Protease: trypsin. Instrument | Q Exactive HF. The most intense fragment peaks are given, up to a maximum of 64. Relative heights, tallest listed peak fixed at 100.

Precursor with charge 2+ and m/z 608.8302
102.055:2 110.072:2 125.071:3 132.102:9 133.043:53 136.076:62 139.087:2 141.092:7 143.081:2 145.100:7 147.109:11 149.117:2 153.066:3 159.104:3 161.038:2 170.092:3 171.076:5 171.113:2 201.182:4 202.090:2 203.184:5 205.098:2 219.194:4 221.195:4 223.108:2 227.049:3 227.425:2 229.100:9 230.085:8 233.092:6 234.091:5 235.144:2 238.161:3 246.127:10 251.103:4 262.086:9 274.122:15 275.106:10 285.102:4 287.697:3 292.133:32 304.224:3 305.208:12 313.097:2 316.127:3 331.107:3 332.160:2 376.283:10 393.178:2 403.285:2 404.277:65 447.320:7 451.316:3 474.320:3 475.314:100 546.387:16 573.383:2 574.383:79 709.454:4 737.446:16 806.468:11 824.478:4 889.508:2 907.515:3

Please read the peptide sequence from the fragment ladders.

Precursor (2+) at m/z 608.8302: neutral mass 1215.646 Da.

The y ions, taken from the C-terminus, build up from water plus a proton (19.018):
y1 132.102: +113.084 = L/I
y2 292.133: +160.031 = C(+57.02)
y3 393.178: +101.045 = T
Delta (MH+ - last y): 823.48 = an open gap

From a start of one proton (1.007), the b ions read from the N-terminal end:
b1 404.277: +403.270 = V with the terminal +304.21
b2 475.314: +71.037 = A
b3 574.383: +99.069 = V
b4 737.446: +163.063 = Y
b5 824.478: +87.032 = S
Step from the last b ion to MH+ less water: 374.16 = an open gap

The spectrum matches [iTRAQ8plex]-VAVYSTC[Carbamidomethyl]L, whose calculated mass is 1215.648 Da. The steps do not tell L from I, so the letters chosen there are not shown by the ladders.

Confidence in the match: 99%
Peak labels: 475.314 = b2, 574.383 = b3, 404.277 = b1, 136.076 = Imm-Y, 133.043 = Imm-C(cam), 292.133 = y2, 737.446 = b4, 546.387 = a3, 274.122 = y2-H2O, 806.468 = b5-H2O, 376.283 = a1, 262.086 = internal TC[Carbamidomethyl], 132.102 = y1, 447.320 = a2, 233.092 = internal YS-H2O, 234.091 = internal TC[Carbamidomethyl]-CO, 709.454 = a4, 824.478 = b5, 251.103 = internal YS, 907.515 = b6-H2O, 223.108 = internal YS-CO, 393.178 = y3, 171.113 = internal AV